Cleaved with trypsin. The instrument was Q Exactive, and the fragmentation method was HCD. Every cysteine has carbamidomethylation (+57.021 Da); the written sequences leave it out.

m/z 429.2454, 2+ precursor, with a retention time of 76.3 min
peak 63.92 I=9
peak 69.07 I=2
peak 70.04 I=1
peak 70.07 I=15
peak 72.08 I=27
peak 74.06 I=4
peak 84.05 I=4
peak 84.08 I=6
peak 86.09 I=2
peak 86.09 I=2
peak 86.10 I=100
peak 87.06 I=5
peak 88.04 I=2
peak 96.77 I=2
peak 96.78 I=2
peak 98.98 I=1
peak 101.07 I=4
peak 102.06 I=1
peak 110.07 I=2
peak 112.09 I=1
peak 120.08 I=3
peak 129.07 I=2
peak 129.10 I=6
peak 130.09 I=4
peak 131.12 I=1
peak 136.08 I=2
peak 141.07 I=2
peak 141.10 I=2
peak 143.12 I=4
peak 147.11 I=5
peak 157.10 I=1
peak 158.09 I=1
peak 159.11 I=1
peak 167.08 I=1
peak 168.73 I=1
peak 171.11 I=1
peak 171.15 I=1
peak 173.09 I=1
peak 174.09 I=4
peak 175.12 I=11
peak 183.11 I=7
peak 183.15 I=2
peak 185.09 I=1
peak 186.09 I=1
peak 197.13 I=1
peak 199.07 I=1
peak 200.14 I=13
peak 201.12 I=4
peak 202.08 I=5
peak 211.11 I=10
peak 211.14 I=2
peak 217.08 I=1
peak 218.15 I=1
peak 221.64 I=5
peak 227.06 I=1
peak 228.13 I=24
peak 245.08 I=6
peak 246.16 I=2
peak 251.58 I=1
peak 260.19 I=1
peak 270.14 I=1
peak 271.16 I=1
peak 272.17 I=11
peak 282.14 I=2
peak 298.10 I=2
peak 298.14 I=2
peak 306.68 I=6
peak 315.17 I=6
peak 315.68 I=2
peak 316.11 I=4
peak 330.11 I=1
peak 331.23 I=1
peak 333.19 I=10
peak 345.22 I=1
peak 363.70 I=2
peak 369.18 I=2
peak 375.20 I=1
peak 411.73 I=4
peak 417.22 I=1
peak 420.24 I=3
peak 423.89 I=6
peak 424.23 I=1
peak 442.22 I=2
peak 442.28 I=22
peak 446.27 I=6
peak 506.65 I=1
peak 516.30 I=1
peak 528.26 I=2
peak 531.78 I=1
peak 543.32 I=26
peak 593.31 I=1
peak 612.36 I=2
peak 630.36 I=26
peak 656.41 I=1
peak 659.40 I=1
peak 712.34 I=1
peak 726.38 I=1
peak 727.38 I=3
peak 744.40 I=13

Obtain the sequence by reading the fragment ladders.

The precursor is at m/z 429.2454, its charge is 2+, and its neutral mass is 856.476 Da.

y series, reading in from the C-terminus, initial value water plus a proton (19.018):
y1 175.12: +156.10 = R
y2 246.16: +71.04 = A
y3 333.19: +87.03 = S
y4 446.27: +113.08 = L/I
y5 543.32: +97.05 = P
y6 630.36: +87.04 = S
y7 744.40: +114.04 = N
Between the last y ion and the whole peptide (MH+): 113.08 = L/I

b ladder from the N-terminus, baseline proton = 1.007:
b2 228.13: +227.12 = a gap consistent with A + R, or L/I + N, or Q + V
b3 315.17: +87.04 = S

Assigned peptide INSPISAR, theoretical mass 856.477 Da. The mass differences alone cannot distinguish L from I.

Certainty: 99%
Interpreted peaks: 86.10 -> imm. L/I; 543.32 -> y5; 630.36 -> y6; 228.13 -> b2; 70.07 -> imm. P; 200.14 -> a2; 744.40 -> y7; 175.12 -> y1; 272.17 -> y5 2+; 333.19 -> y3; 211.11 -> b2-NH3; 183.11 -> internal-IS-H2O; 306.68 -> y6-H2O 2+; 315.17 -> b3; 446.27 -> y4; 202.08 -> internal-NS; 87.06 -> imm. N; 201.12 -> internal-IS; 174.09 -> internal-NS-CO; 420.24 -> precursor-H2O 2+; 727.38 -> y7-NH3; 363.70 -> y7-H2O 2+; 246.16 -> y2; 315.68 -> y6 2+; 211.14 -> internal-PI; 183.15 -> internal-PI-CO; 298.14 -> b3-NH3; 157.10 -> internal-SP-CO; 185.09 -> internal-SP; 112.09 -> imm. R-NH3; 158.09 -> y1-NH3; 167.08 -> internal-SP-H2O